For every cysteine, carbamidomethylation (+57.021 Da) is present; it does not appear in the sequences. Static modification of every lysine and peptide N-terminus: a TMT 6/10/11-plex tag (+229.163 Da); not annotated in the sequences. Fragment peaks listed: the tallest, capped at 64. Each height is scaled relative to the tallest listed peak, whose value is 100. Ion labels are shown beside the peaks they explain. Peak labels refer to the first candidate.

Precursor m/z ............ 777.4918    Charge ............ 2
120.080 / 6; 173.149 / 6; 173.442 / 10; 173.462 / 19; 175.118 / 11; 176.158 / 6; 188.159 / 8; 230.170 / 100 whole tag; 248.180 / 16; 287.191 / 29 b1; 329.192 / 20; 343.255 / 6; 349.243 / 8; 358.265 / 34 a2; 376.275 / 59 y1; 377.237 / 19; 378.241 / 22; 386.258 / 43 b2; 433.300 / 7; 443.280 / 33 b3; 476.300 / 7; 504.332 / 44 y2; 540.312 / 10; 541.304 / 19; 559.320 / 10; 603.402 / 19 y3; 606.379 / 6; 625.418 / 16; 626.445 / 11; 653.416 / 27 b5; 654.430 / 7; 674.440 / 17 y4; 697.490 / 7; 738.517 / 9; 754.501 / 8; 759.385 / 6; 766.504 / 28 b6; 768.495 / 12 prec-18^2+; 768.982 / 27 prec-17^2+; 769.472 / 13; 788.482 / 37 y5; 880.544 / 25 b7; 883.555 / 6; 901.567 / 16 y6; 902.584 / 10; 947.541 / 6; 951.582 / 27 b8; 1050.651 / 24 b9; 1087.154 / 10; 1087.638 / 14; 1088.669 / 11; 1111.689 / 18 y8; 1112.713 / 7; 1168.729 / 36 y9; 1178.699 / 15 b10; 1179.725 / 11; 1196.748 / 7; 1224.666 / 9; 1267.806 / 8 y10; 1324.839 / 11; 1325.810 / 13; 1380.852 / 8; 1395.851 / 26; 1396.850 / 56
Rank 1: GVGPLLNAVQK (99%)
Molecular formula: C65[13C]8H126N16[15N]2O18 | Monoisotopic mass: 1552.9707 Da | Explained intensity: 58% | Bond coverage: 9 of 10 | Order not shown by the fragments: P4-L5

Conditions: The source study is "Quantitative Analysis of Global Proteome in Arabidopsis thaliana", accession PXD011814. This one is from Arabidopsis thaliana. Protein cleavage by trypsin. Fragment spectra were generated by HCD and measured on Q Exactive.